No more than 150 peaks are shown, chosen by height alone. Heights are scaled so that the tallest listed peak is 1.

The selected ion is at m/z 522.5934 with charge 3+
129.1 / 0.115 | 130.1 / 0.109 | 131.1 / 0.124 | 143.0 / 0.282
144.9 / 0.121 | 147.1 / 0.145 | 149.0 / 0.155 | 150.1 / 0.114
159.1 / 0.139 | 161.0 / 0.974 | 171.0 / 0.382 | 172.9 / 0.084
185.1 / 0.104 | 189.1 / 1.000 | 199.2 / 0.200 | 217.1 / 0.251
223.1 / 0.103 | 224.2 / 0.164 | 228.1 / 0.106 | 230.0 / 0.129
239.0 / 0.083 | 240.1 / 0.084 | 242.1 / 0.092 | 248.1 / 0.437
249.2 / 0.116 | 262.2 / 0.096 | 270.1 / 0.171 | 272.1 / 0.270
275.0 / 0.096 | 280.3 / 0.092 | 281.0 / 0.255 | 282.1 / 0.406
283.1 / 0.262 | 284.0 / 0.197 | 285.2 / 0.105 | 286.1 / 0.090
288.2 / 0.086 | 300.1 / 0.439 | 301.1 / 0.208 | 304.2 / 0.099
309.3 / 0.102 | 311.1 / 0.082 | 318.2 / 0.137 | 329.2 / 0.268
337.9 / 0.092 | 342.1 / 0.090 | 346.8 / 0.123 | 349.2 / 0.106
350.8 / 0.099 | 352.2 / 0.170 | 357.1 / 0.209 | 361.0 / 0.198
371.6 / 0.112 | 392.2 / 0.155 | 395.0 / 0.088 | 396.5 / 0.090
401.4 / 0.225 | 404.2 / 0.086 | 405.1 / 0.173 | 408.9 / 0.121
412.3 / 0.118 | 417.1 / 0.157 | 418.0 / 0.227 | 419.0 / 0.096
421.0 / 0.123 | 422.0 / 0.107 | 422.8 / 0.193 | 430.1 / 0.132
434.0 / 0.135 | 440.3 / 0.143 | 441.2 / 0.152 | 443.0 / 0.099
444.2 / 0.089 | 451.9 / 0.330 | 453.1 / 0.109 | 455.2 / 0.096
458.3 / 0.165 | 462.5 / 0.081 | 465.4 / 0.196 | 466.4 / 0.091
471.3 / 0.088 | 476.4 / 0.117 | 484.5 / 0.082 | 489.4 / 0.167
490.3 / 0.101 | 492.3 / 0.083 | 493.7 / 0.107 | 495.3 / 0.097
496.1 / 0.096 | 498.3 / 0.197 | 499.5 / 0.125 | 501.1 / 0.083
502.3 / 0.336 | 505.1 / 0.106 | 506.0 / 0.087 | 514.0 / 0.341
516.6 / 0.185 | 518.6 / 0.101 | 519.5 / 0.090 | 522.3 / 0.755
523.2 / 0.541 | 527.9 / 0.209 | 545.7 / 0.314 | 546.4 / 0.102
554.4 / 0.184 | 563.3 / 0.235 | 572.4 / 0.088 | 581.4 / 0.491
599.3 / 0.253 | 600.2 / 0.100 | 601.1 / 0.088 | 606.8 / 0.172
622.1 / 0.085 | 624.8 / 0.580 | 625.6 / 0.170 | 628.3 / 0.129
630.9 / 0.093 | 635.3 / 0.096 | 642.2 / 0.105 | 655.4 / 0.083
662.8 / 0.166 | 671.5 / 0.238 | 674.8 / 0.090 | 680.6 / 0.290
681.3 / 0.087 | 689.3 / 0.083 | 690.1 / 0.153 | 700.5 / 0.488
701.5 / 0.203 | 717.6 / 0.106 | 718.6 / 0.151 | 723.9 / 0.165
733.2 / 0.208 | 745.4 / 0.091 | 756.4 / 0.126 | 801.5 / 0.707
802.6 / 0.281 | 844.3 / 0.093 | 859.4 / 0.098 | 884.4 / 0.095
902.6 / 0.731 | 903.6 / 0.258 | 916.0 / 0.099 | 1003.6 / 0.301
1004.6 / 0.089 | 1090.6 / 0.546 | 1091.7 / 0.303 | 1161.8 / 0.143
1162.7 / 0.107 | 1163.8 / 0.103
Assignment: TSESASTTTTTHITK
Posterior probability: 99%
Mods: none
Backbone bonds with an ion: 11 of 14
Source protein: Band 4.1-like protein 2 (Epb41l2, O70318)
Termini: one end was not made by the enzyme
Peak annotations:
b2 189.1
y8 902.6
y7 801.5
y12++ 624.8
y10 1090.6
y11++ 581.4
y6 700.5
y2 248.1
y9++ 502.3
y8++ 451.9
y10++ 545.7
y10 iso1 1091.7
y9 1003.6
y7 iso1 802.6
y8 iso1 903.6
b6 563.3
y7++ 401.4
y6 iso1 701.5
y4 498.3
b4 405.1
b5-H2O 458.3
b3 318.2
y9 iso1 1004.6
b10++ 484.5

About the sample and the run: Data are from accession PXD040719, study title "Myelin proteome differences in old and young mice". Sample from Mus musculus. Conditions of this sample: strain: C57BL/6J; material: sciatic nerve myelin fraction (pooled nerves); extract: myelin isolated by sucrose gradient ultracentrifugation. The enzyme used for digestion was trypsin. MS2 spectra: HCD, acquired on Orbitrap Fusion Lumos. Fragments were measured at unit resolution, so match them within 0.5 m/z.